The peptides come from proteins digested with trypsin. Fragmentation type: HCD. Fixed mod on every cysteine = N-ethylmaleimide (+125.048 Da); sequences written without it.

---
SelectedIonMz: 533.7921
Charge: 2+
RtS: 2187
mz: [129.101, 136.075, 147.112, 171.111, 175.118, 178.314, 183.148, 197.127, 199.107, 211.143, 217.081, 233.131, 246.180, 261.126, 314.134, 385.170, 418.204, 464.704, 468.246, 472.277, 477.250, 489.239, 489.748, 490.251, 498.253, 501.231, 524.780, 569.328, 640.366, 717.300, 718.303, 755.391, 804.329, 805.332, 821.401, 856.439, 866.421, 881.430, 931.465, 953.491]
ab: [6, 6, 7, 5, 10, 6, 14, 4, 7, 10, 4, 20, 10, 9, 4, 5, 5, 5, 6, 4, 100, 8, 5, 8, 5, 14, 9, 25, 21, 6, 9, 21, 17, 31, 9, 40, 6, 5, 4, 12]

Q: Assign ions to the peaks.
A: 129.10 = y1-H2O; 147.11 = y1; 171.11 = internal PT-CO; 183.15 = a2; 199.11 = internal PT; 211.14 = b2; 217.08 = internal TD; 246.18 = y2; 314.13 = internal PTD; 385.17 = internal PTDA; 468.25 = y9-H2O^2+; 472.28 = y4; 477.25 = y9^2+; 498.25 = b5; 524.78 = prec-H2O^2+; 569.33 = y5; 640.37 = y6; 755.39 = y7; 821.40 = b8; 856.44 = y8; 953.49 = y9

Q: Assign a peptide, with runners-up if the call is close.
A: LPTDAPPEVK
Assignment confidence: 0.99